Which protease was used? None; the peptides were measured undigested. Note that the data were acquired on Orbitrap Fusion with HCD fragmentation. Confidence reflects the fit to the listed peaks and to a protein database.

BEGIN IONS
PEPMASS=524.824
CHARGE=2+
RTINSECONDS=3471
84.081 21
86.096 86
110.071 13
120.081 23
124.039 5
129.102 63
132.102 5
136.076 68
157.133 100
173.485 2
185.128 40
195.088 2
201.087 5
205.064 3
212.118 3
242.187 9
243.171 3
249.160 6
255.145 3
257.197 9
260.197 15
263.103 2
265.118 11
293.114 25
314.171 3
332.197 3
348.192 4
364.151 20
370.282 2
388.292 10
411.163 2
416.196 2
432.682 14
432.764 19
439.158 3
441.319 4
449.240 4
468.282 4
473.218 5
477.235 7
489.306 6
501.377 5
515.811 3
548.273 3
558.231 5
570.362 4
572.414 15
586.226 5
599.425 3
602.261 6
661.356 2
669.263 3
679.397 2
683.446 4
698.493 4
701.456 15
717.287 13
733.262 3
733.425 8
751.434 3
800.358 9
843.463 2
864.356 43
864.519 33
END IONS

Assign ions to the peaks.
132.102 → y1+ +L
260.197 → y2+ +K
388.292 → y3+ +K
501.377 → y4+ +L
572.414 → y5+ +A
701.456 → y6+ +E
864.519 → y7+ +Y
432.764 → y7++
489.306 → y8++ +L
185.128 → b2+ +AL
348.192 → b3+ +Y
477.235 → b4+ +E
548.273 → b5+ +A
661.356 → b6+ +L
242.187 → y2-H2O+
243.171 → y2-NH3+
370.282 → y3-H2O+
683.446 → y6-H2O+
157.133 → a2+
449.240 → a4+
201.087 → EA internal
257.197 → KK internal
265.118 → YE-CO internal
293.114 → YE internal
314.171 → EAL internal
364.151 → YEA internal
441.319 → ALKK internal
84.081 → imm. K-NH3
86.096 → imm. L/I
136.076 → imm. Y

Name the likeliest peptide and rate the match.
{"ALYEALKKL": "99%"}
Probable co-eluting peptide: AIFDEGHM(ox)L, 2+, precursor 524.74. Ions: b3+ 332.197, y3+ 416.196, y4+ 473.218, y5+ 602.261, y6+ 717.287, y7+ 864.356